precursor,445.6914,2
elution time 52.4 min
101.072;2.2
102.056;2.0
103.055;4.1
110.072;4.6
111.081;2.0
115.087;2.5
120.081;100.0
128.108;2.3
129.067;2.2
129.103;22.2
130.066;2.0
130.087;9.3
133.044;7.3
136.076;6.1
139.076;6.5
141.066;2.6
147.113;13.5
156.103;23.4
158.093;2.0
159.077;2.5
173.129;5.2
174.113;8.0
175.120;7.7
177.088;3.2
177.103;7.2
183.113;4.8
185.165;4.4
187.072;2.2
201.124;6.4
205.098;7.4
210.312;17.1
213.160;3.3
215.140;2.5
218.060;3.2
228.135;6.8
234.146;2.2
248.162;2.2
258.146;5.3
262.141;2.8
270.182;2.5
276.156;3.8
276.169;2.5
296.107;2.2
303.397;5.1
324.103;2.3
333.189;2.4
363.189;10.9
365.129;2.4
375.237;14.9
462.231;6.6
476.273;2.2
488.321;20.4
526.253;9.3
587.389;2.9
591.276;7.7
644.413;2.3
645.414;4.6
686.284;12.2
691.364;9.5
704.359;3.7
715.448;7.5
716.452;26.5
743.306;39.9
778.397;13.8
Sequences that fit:
1. FGC[Carbamidomethyl]YSEK (prob. 99%)
Modified residues: carbamidomethylation on C3
Formula: C39H55N9O13S
Bond coverage: 6 of 6
Protein match: Cytochrome c oxidase assembly factor 7 homolog (Coa7, Q9W5N0)
Protein positions: 24-30
Organism: Drosophila melanogaster
Neutral mass: 889.368 Da
Residues whose order the peaks leave open: none
Annotated peaks: y1 at 147.113; y2 at 276.156; y3 at 363.189; y4 at 526.253; y5 at 686.284; y6 at 743.306; b2 at 205.098; b3 at 365.129; y1-H2O at 129.103; y1-NH3 at 130.087; y2-H2O at 258.146; a2 at 177.103; internal-GC[Carbamidomethyl] at 218.060; internal-C[Carbamidomethyl]Y-CO at 296.107; internal-C[Carbamidomethyl]Y at 324.103; Imm-E at 102.056; Imm-F at 120.081; Imm-C(cam) at 133.044; Imm-Y at 136.076

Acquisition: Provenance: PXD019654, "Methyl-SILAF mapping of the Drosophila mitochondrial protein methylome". Source organism: Drosophila melanogaster. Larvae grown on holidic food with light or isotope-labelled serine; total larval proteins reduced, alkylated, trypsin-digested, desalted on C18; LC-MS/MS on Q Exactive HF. Protease for the digest: trypsin. The fragmentation method was HCD.